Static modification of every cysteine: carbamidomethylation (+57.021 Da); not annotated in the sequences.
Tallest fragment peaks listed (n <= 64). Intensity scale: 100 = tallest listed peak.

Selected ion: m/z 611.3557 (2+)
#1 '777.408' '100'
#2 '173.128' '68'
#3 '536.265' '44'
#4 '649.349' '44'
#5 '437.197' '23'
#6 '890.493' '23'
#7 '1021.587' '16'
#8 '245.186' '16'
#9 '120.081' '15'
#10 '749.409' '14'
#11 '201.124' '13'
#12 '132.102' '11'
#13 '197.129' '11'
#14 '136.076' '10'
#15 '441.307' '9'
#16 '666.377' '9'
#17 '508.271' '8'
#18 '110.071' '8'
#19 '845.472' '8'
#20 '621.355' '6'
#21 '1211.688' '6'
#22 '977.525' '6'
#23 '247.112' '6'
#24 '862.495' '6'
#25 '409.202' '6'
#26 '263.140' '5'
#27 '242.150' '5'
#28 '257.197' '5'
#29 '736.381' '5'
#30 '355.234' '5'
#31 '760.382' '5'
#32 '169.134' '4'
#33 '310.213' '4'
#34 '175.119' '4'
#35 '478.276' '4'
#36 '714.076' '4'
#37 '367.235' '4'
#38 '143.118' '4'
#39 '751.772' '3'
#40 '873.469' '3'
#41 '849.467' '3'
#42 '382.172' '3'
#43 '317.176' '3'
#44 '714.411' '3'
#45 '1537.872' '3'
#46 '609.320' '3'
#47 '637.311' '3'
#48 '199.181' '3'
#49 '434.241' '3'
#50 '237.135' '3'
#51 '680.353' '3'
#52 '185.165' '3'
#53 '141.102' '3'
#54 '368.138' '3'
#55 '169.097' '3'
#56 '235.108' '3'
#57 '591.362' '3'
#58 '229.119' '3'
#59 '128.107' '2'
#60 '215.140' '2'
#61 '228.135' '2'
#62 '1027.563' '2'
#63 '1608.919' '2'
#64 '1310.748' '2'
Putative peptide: SIPAMHVIQLL
Match confidence: leaning
Close rivals: none
Observed mass: 1220.697 Da
Ions assigned: 110.071: imm(H), 132.102: y1, 173.128: a2, 201.124: b2, 245.186: y2, 355.234: y3-H2O, 437.197: internal-PAMH, 478.276: internal-HVIQ, 536.265: internal-PAMHV, 609.320: a6, 637.311: b6, 649.349: internal-PAMHVI, 736.381: b7, 849.467: b8, 977.525: b9, 1021.587: y9

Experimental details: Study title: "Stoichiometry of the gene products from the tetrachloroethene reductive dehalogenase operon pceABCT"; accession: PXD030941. The protein sample was treated with trypsin for digestion. Instrument | Orbitrap Exploris 480.